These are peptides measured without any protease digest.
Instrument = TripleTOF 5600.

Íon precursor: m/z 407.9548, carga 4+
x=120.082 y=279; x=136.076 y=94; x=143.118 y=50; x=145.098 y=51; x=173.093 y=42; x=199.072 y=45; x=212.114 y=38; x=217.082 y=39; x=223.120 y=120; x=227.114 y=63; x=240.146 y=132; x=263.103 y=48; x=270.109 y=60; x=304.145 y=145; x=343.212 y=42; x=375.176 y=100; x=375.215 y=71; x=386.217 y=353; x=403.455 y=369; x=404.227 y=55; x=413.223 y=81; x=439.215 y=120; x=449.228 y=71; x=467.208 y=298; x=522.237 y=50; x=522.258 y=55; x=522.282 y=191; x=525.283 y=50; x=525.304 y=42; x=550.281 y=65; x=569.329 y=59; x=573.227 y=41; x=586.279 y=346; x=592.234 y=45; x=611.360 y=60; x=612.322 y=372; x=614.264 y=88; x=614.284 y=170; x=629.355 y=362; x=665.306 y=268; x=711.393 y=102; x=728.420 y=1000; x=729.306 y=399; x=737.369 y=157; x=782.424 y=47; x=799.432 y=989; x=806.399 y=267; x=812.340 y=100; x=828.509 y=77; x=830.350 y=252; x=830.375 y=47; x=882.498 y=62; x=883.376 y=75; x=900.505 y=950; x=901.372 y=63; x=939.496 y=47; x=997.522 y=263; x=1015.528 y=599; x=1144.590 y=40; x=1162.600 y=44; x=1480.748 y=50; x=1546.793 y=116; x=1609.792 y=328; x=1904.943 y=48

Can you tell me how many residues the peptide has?
14 residues.

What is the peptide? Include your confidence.
M(ox)RYFDTAVSRPGRG
Confidence: 99%

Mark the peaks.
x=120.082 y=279 imm. F; x=136.076 y=94 imm. Y; x=143.118 y=50 ?; x=145.098 y=51 int TA-CO; x=173.093 y=42 int TA; x=199.072 y=45 int DT-H2O; x=212.114 y=38 ?; x=217.082 y=39 int DT; x=223.120 y=120 ?; x=227.114 y=63 ?; x=240.146 y=132 b2-CH4SO; x=263.103 y=48 int FD; x=270.109 y=60 ?; x=304.145 y=145 b2; x=343.212 y=42 int VSR; x=375.176 y=100 ?; x=375.215 y=71 ?; x=386.217 y=353 y4; x=403.455 y=369 prec-H2O(4+); x=404.227 y=55 ?; x=413.223 y=81 ?; x=439.215 y=120 a3; x=449.228 y=71 ?; x=467.208 y=298 b3; x=522.237 y=50 ?; x=522.258 y=55 ?; x=522.282 y=191 ?; x=525.283 y=50 ?; x=525.304 y=42 ?; x=550.281 y=65 b4-CH4SO; x=569.329 y=59 ?; x=573.227 y=41 ?; x=586.279 y=346 a4; x=592.234 y=45 ?; x=611.360 y=60 ?; x=612.322 y=372 y6-NH3; x=614.264 y=88 ?; x=614.284 y=170 b4; x=629.355 y=362 y6; x=665.306 y=268 b5-CH4SO; x=711.393 y=102 y7-NH3; x=728.420 y=1000 y7; x=729.306 y=399 b5; x=737.369 y=157 ?; x=782.424 y=47 y8-NH3; x=799.432 y=989 ?; x=806.399 y=267 ?; x=812.340 y=100 b6-H2O; x=828.509 y=77 ?; x=830.350 y=252 b6; x=830.375 y=47 ?; x=882.498 y=62 y9-H2O; x=883.376 y=75 b7-H2O; x=900.505 y=950 y9; x=901.372 y=63 ?; x=939.496 y=47 ?; x=997.522 y=263 y10-H2O; x=1015.528 y=599 y10; x=1144.590 y=40 y11-H2O; x=1162.600 y=44 y11; x=1480.748 y=50 ?; x=1546.793 y=116 ?; x=1609.792 y=328 ?; x=1904.943 y=48 ?

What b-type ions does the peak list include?
b2, b3, b4, b5 and b6.

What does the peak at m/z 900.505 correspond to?
The peak at m/z 900.505 is assigned to y9, which represents the last 9 residues (TAVSRPGRG), charge 1+.

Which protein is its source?
HLA class I histocompatibility antigen, C alpha chain (HLA-C, P10321), residues 29 to 42.